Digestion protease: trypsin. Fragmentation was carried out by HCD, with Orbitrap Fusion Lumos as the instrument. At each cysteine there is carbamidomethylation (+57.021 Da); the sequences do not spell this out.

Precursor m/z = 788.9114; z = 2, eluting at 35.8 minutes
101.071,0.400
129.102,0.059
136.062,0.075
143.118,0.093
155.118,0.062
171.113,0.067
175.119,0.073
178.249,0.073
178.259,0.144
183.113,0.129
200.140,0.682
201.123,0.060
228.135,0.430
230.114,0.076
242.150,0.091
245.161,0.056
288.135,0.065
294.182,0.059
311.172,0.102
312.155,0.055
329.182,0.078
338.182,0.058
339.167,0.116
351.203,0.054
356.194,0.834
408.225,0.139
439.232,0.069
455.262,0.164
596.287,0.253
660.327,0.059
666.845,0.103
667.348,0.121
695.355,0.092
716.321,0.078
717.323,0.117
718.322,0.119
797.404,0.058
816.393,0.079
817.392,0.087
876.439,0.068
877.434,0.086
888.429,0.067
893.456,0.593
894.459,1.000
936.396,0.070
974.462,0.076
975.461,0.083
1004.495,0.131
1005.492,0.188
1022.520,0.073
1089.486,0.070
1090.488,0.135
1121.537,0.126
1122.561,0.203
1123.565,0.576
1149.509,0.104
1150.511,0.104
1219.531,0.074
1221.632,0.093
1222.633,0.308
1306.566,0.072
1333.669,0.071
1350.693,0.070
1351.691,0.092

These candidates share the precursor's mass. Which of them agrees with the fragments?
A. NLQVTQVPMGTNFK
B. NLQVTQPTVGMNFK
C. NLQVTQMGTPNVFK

Pick B, NLQVTQPTVGMNFK. Count the b and y ions that match: 8 for A, 10 for B and 7 for C.

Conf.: 0.99
What each peak is:
- 101.07: Q immonium
- 129.10: y1-H2O
- 183.11: VT-H2O internal
- 200.14: a2
- 201.12: VT internal
- 228.14: b2
- 230.11: TQ internal
- 242.15: LQ internal
- 294.18: y2
- 311.17: QVT-H2O internal
- 329.18: QVT internal
- 338.18: b3-H2O
- 339.17: b3-NH3
- 356.19: b3
- 408.23: y3
- 455.26: b4
- 596.29: y5
- 667.35: b6-NH3
- 695.36: y6
- 893.46: y8
- 1004.50: y9-NH3
- 1122.56: y10
- 1221.63: y11